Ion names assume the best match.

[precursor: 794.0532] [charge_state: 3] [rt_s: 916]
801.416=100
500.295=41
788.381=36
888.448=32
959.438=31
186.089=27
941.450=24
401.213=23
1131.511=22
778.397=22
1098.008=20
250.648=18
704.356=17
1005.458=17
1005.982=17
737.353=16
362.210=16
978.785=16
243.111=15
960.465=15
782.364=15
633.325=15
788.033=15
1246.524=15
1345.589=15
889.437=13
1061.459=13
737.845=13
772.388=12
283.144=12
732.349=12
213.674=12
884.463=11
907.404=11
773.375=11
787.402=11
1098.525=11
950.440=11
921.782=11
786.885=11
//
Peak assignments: y4 362.210 | y7 633.325 | y8 704.356 | y9 801.416 | y9++ 401.213 | y10 888.448 | y13 1131.511 | y16++ 737.353 | y17++ 786.885 | y23++ 1098.008 | y23+++ 732.349 | b2 186.089 | b3 243.111 | b9 907.404 | y11-H2O 941.450 | y17-NH3++ 778.397 | b15-H2O++ 737.845 | p-H2O+++ 788.033 | p-NH3+++ 788.381
Peptide matches:
- ANGQENGHVKVN[+0.9840]GDASPAAAESGAK [0.55]
- ANGQEN[+0.9840]GHVKVNGDASPAAAESGAK [0.05]
- something unlisted [0.40]
The peaks do not settle the modification site.
Precursor neutral mass: 2379.138 Da

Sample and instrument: Sample species: Homo sapiens. The digesting enzyme was trypsin. Peptides were fragmented with HCD and the spectra were recorded on Q Exactive.